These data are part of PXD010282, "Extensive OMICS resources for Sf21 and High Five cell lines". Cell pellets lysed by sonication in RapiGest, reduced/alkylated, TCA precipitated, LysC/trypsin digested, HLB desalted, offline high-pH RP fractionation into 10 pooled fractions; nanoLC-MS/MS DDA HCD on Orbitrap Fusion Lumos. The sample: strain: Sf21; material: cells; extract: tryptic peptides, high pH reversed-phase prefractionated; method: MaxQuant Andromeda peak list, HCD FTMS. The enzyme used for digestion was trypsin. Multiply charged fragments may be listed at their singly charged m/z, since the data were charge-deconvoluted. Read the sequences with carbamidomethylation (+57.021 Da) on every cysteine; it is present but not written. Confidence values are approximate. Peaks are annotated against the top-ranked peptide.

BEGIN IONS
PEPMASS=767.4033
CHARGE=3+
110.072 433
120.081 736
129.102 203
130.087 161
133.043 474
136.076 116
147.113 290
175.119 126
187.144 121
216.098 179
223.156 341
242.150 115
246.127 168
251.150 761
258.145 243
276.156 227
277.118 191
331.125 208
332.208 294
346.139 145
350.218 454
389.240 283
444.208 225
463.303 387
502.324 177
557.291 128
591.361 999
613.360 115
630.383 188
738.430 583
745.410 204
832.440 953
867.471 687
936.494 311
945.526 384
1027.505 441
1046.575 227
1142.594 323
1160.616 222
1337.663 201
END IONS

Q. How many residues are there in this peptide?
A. Residue count: 19.

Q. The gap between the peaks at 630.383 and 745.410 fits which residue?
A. For a gap of 115.027, the match is aspartate (D), with residue mass 115.027.

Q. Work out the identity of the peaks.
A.
147.113 y1
276.156 y2
389.240 y3
502.324 y4
630.383 y5
745.410 y6
832.440 y7
945.526 y8
1046.575 y9
1160.616 y10
251.150 b2
350.218 b3
463.303 b4
591.361 b5
738.430 b6
867.471 b7
1027.505 b8
129.102 y1-H2O
130.087 y1-NH3
258.145 y2-H2O
613.360 y5-NH3
332.208 b3-H2O
1337.663 b11-H2O
223.156 a2
216.098 int NT
242.150 int LQ
277.118 int FE
331.125 int SDQ
444.208 int LSDQ
110.072 immonium H
120.081 immonium F
133.043 immonium C(cam)

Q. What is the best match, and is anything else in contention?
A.
  HLVLQFECLNTLSDQLLEK 0.99